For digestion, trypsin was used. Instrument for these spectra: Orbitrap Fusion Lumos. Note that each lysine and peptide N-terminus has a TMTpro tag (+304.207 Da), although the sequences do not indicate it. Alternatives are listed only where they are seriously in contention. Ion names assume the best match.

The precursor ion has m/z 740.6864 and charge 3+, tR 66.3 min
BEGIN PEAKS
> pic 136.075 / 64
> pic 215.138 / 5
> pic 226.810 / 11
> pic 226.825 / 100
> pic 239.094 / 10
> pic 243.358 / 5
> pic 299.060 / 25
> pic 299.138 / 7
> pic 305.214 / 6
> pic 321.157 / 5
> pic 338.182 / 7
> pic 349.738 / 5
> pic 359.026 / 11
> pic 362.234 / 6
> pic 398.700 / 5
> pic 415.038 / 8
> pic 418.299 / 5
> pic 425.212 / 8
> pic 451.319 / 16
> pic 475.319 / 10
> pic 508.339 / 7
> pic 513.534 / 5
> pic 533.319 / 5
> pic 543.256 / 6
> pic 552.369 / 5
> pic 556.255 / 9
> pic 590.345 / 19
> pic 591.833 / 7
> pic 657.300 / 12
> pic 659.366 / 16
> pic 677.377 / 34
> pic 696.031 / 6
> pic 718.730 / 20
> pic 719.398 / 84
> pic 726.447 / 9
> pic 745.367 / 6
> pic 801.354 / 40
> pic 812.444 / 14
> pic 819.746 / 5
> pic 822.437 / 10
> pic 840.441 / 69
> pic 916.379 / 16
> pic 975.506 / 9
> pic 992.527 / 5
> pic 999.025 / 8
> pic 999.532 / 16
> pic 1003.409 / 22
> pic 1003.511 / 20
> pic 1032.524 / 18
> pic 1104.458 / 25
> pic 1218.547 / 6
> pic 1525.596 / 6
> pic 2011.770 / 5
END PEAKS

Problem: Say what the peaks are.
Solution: 338.182 -> y2+ +YR, 425.212 -> y3+ +S, 556.255 -> y4+ +M, 657.300 -> y5+ +T, 801.354 -> y7+ +GS, 916.379 -> y8+ +D, 1003.409 -> y9+ +S, 1104.458 -> y10+ +T, 362.234 -> b1+ +G, 475.319 -> b2+ +I, 590.345 -> b3+ +N(deam), 677.377 -> b4+ +S, 840.441 -> b5+ +Y, 1003.511 -> b6+ +Y, 321.157 -> y2-NH3+, 659.366 -> b4-H2O+, 822.437 -> b5-H2O+, 812.444 -> a5+, 975.506 -> a6+, 215.138 -> int LT, 136.075 -> imm. Y, 305.214 -> intact tag

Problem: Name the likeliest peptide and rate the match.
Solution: GIN(deam)SYYLTSDGSTMSYR
ID confidence: 99%

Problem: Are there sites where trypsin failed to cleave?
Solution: There are none.

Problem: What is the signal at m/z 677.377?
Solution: The peak at m/z 677.377 belongs to b4+, i.e. the first 4 residues (GINS), charge 1+.